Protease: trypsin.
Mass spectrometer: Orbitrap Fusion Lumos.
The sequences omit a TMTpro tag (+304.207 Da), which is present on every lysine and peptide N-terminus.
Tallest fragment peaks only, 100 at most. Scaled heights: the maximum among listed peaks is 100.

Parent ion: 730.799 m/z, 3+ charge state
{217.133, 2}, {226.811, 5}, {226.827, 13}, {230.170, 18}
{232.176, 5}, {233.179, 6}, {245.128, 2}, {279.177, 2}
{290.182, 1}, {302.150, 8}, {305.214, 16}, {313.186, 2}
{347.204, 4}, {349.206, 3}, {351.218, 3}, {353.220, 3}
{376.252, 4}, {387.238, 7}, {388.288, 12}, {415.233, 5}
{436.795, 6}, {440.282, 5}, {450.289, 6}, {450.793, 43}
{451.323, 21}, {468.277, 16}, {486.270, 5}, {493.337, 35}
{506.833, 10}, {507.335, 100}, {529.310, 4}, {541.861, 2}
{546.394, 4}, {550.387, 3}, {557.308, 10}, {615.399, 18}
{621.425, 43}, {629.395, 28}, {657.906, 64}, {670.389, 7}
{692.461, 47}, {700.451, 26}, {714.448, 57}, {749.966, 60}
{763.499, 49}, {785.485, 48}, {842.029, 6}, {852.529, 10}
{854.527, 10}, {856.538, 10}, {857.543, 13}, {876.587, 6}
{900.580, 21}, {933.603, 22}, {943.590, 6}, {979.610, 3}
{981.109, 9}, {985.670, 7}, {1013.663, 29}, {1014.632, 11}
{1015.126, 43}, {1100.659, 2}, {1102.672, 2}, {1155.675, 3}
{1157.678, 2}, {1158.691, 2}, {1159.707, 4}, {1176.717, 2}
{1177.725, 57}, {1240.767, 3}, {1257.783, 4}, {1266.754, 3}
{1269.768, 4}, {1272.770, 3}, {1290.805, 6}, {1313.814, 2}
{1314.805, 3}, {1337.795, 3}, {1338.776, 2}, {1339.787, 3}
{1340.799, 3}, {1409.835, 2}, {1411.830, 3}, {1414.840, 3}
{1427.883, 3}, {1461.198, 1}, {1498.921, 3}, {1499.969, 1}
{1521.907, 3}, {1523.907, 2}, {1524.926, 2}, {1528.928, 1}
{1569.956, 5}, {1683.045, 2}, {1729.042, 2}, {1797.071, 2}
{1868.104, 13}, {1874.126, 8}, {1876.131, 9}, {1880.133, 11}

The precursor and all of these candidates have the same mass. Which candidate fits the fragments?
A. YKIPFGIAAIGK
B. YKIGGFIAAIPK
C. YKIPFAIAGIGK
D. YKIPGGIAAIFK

A, that is, YKIPFGIAAIGK. Matched b and y ion counts: 25 for A, 8 for B, 16 for C and 8 for D.

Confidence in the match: 0.99
Ion assignments: {"b3^2": 507.335, "b6^2": 657.906, "b8^2": 749.966, "y9": 1177.725, "b7^2": 714.448, "y5": 763.499, "b9^2": 785.485, "y4": 692.461, "y3": 621.425, "b2^2": 450.793, "b3": 1013.663, "b5^2": 629.395, "y7": 933.603, "y1": 451.323, "b2": 900.580, "b1": 468.277, "intact tag": 305.214, "int. PFGIAA": 557.308, "int. PFG": 302.150, "a3": 985.670, "y6": 876.587, "b10^2": 842.029, "y10": 1290.805, "b9": 1569.956, "int. PFGIA": 486.270, "int. IPFG": 415.233, "a1": 440.282, "int. KI": 546.394, "b5": 1257.783, "b7": 1427.883, "b8": 1498.921, "b6": 1314.805, "b5-17": 1240.767, "int. GIAA": 313.186, "int. PF": 245.128, "b10": 1683.045, "int. PF-28": 217.133}